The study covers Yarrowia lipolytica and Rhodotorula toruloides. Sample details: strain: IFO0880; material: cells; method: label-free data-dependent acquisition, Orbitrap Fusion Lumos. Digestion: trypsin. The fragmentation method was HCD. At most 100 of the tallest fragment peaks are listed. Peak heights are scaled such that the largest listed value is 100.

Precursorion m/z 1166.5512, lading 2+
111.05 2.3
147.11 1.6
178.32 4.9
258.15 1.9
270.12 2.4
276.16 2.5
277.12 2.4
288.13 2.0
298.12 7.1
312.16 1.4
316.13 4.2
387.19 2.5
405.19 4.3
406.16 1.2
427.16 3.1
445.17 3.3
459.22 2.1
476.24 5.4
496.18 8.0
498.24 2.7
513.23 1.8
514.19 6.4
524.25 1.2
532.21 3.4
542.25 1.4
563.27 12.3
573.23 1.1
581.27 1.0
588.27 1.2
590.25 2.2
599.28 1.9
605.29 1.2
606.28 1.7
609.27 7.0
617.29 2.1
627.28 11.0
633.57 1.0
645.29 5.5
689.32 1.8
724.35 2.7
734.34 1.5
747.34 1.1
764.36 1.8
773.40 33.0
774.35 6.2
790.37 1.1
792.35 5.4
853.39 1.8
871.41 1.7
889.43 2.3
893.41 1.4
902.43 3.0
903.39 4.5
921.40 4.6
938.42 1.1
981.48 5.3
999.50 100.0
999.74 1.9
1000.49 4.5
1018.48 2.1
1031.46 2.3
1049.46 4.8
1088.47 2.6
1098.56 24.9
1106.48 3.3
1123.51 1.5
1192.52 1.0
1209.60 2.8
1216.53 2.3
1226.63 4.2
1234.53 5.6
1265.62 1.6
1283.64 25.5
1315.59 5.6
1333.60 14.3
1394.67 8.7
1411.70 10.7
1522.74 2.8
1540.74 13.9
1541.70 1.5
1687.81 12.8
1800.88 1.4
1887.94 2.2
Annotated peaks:
147.11: y(1)
276.16: y(2)
405.19: y(3)
476.24: y(4)
563.27: y(5)
773.40: y(7)
902.43: y(8)
999.50: y(9)
1098.56: y(10)
1226.63: y(11)
1283.64: y(12)
1411.70: y(13)
1540.74: y(14)
1687.81: y(15)
1800.88: y(16)
1887.94: y(17)
316.13: b(2)
445.17: b(3)
532.21: b(4)
645.29: b(5)
792.35: b(6)
921.40: b(7)
1049.46: b(8)
1106.48: b(9)
1234.53: b(10)
1333.60: b(11)
258.15: y(2)-H2O
387.19: y(3)-H2O
981.48: y(9)-H2O
1209.60: y(11)-NH3
605.29: y(11)-NH3++
1265.62: y(12)-H2O
1394.67: y(13)-NH3
1522.74: y(14)-H2O
1000.49: y(18)-NH3++
298.12: b(2)-H2O
427.16: b(3)-H2O
514.19: b(4)-H2O
627.28: b(5)-H2O
774.35: b(6)-H2O
903.39: b(7)-H2O
1031.46: b(8)-H2O
1088.47: b(9)-H2O
1216.53: b(10)-H2O
1315.59: b(11)-H2O
1541.70: b(13)-H2O
288.13: a(2)
617.29: a(5)
764.36: a(6)
277.12: FE internal
Best hit: EWESLFEQGQVPEPLSAEEK
Posterior probability: 99%
Molecular formula: C104H154N24O37
Monoisotopic mass: 2331.0907 Da
Precursor error: -1.2 ppm
Intensity explained: 85%
Bonds covered: 17 of 19
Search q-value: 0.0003
Order taken from the database: E1-W2, P14-L15